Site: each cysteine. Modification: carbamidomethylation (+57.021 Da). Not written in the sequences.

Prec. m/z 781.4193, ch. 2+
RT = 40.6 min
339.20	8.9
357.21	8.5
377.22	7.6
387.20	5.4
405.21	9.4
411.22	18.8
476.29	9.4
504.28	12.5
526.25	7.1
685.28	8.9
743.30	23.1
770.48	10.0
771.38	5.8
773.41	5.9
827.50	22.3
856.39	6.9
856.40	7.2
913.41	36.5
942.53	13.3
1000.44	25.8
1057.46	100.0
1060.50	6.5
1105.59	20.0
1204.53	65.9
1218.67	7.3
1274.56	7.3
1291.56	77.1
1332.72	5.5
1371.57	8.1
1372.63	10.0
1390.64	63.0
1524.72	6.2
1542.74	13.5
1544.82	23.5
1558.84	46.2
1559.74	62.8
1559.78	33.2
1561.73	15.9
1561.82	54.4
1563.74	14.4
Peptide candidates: {"QTNIYDGPATQLIK": "very likely"}
Modifications: none | Error: +5.9 ppm | Share of listed intensity explained: 15% | Measured neutral mass: 1560.824 Da | Order taken from the database: Q1-T2, P8-K14
Peak assignments: 1561.82 = prec | 827.50 = y8 | 1105.59 = y10 | 942.53 = y9 | 770.48 = y7 | 1218.67 = y11 | 1332.72 = y12

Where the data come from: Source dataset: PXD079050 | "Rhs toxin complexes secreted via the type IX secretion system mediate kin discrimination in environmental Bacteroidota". In terms of species, the sample is from Chryseobacterium nematophagum. Recorded for this sample: material: culture supernatant (secreted proteins); time: overnight culture; extract: TCA precipitation. Protease used: trypsin. Tandem mass spectra were obtained on timsTOF HT.